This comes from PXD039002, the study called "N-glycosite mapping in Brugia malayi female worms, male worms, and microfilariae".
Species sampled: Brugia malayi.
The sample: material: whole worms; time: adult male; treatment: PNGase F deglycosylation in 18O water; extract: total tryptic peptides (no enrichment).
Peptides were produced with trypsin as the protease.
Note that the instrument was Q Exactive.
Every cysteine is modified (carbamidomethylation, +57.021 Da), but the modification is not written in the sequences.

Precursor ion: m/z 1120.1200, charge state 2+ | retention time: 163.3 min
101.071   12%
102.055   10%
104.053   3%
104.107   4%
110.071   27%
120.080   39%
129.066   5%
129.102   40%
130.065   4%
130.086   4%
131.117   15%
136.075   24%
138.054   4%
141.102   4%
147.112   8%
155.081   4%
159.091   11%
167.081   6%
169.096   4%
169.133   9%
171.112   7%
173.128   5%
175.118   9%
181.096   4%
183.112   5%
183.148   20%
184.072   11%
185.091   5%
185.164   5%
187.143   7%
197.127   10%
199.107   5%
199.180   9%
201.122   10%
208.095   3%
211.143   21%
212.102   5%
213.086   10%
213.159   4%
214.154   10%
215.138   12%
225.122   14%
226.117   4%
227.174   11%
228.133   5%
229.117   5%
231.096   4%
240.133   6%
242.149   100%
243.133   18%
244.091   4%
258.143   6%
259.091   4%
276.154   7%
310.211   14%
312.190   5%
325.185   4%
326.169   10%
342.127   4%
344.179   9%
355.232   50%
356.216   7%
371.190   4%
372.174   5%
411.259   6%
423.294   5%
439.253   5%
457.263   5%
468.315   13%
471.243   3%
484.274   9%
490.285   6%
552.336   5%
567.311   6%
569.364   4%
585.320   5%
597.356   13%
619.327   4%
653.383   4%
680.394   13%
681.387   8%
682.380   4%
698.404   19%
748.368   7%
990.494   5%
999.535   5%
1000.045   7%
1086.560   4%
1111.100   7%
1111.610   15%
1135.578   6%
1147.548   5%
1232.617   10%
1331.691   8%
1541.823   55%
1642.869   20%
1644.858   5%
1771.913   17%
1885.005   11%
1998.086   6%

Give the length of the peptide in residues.
It has 19 residues.

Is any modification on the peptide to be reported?
None.

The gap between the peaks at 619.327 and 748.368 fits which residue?
The gap equals 129.041 and corresponds to glutamate (E), which has a residue mass of 129.043.

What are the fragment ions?
immonium Q (101.07), immonium E (102.06), y1-18 (129.10), y1-17 (130.09), y1 (147.11), int TP-28 (171.11), int TP-18 (181.10), int PI-28 (183.15), int IV-28 (185.16), int TI-28 (187.14), int TI-18 (197.13), int TP (199.11), int IL-28 (199.18), int PI (211.14), int ET-18 (213.09), int IV (213.16), a2 (214.15), int TI (215.14), b2-17 (225.12), int IL (227.17), int ET (231.10), b2 (242.15), int LE (243.13), y2-18 (258.14), int EE (259.09), y2 (276.15), int PIV (310.21), int TPI (312.19), int LET-18 (326.17), int LET (344.18), b3 (355.23), int ILE (356.22), int IEE (372.17), int TPIV (411.26), int PIVI (423.29), int ILET (457.26), b4 (468.32), int VIEE (471.24), int QILE (484.27), y4 (490.29), int PIVIE (552.34), a5 (569.36), b5 (597.36), y5 (619.33), b6-18 (680.39), b6 (698.40), y6 (748.37), y8 (990.49), y17^2+ (999.54), y17^2+ M+1 (1000.05), precursor-18^2+ (1111.10), precursor-17^2+ (1111.61), y10 (1232.62), y11 (1331.69), y13 (1541.82), y14 (1642.87), y15 (1771.91), y16 (1885.01), y17 (1998.09)

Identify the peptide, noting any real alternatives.
IQILETPIVIEEIEETIEK 99%

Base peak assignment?
m/z 242.149 represents b2, namely the first 2 residues (IQ), charge 1+.

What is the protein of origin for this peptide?
Prion-like-, putative (Bma-ketn-1, A0A4E9FQM8), residues 2839 to 2857.

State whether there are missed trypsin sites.
Missed sites: 0.

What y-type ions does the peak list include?
y1, y2, y4, y5, y6, y8, y10, y11, y13, y14, y15, y16 and y17.